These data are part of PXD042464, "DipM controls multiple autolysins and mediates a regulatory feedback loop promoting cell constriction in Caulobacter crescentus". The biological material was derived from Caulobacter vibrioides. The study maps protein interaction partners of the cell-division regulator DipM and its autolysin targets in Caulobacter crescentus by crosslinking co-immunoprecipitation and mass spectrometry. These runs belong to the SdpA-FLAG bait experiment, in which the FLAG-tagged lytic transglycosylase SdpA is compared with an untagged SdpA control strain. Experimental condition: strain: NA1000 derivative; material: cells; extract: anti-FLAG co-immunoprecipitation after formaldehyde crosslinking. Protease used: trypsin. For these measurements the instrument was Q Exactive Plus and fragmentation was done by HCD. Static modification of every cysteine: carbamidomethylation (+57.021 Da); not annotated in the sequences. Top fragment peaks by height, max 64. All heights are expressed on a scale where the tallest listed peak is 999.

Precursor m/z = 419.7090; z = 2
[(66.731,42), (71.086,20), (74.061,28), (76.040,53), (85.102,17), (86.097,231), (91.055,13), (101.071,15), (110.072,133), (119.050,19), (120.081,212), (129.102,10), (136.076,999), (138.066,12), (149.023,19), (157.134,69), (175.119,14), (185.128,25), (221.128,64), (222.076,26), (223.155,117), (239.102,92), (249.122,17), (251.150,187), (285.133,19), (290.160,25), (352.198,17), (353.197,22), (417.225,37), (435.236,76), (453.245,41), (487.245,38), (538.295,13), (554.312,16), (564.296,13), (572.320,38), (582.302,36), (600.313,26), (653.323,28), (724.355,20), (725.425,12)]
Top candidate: HITTFYG
Estimated confidence: 95%
Other candidates: -
Modifications: none
Chemical formula: C40H55N9O11
Calculated mass: 837.4021 Da
Backbone bonds with an ion: 5 of 6
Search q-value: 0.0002
Termini: one end was not made by the enzyme
Order not shown by the fragments: H1-I2
Ions assigned: 136.076 -> imm. Y | 86.097 -> imm. L/I | 120.081 -> imm. F | 251.150 -> b2 | 110.072 -> imm. H | 223.155 -> a2 | 239.102 -> y2 | 435.236 -> b4-H2O | 221.128 -> TF-CO internal | 76.040 -> y1 | 453.245 -> b4 | 572.320 -> a5 | 582.302 -> b5-H2O | 74.061 -> imm. T | 600.313 -> b5 | 352.198 -> b3 | 249.122 -> TF internal